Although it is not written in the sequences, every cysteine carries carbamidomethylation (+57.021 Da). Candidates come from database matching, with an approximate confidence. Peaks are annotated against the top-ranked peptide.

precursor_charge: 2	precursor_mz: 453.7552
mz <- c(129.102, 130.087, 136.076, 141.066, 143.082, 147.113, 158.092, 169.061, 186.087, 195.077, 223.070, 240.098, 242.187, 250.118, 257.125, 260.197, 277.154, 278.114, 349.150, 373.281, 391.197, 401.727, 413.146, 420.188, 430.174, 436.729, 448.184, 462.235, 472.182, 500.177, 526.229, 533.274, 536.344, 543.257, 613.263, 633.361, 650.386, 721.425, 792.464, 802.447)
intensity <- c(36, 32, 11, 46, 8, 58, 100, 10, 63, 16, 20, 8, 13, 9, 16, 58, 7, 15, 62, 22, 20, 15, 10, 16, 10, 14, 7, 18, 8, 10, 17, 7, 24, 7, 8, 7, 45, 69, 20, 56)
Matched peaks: 129.102 is y1-H2O; 130.087 is y1-NH3; 136.076 is imm. Y; 143.082 is internal AA; 147.113 is y1; 158.092 is a2; 169.061 is b2-NH3; 186.087 is b2; 240.098 is b3-NH3; 242.187 is y2-H2O; 250.118 is internal NY-CO; 257.125 is b3; 260.197 is y2; 277.154 is internal YI; 278.114 is internal NY; 349.150 is internal ANY; 373.281 is y3; 391.197 is internal NYI; 420.188 is internal AANY; 462.235 is internal ANYI; 536.344 is y4; 633.361 is y5-NH3; 650.386 is y5; 721.425 is y6; 792.464 is y7
Candidate sequences:
- NAANYILK	firm
Elemental formula: C41H67N11O12; Monoisotopic mass: 905.4971 Da; Share of listed intensity explained: 75%; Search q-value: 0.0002; Protein: Serine/threonine-protein kinase TOR (LOC113507623, A0A7E5WZH8); Protein positions: 1879-1886; Species: Trichoplusia ni; Order not shown by the fragments: none

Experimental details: The sample material stems from Trichoplusia ni. Experimental condition: strain: High Five cells; material: purified recombinant human UBR4/KCMF1/CALM1 complex with copurified insect proteins; extract: HisTrap affinity and size-exclusion purification. Protease for the digest: trypsin. Instrument = Orbitrap Exploris 480; fragmentation = HCD.